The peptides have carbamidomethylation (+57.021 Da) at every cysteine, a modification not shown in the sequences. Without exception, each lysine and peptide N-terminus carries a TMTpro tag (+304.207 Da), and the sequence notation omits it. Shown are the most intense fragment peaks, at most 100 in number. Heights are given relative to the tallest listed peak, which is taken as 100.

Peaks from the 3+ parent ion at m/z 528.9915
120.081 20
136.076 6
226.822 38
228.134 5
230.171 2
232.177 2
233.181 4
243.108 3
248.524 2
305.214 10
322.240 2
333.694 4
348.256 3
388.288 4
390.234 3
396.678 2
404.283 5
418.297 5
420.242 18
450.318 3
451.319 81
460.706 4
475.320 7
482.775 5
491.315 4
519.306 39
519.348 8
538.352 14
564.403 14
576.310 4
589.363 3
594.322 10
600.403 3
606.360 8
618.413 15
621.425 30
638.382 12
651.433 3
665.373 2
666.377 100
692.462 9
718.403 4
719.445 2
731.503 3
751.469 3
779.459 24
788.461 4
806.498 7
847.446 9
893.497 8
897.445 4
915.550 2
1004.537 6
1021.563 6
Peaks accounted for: 120.081 = immonium F, 228.134 = internal IN, 243.108 = internal NAG, 305.214 = intact tag, 420.242 = b1, 451.319 = y1, 491.315 = a2, 519.306 = b2, 564.403 = y2, 621.425 = y3, 638.382 = a3, 666.377 = b3, 692.462 = y4, 751.469 = a4, 779.459 = b4, 806.498 = y5, 893.497 = b5, 1004.537 = b7-NH3, 1021.563 = b7
Possible sequences:
* DVFINAGIK 0.99
Mods: only the fixed ones
Molecular formula: C61[13C]14H123N13[15N]4O19
Theoretical neutral mass: 1583.9532 Da
Mass error: -0.3 ppm
Bonds covered: 8 of 8
Precursor neutral mass: 1583.953 Da
Order not shown by the fragments: none

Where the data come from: Proteins were digested with trypsin. Instrument: Orbitrap Fusion Lumos.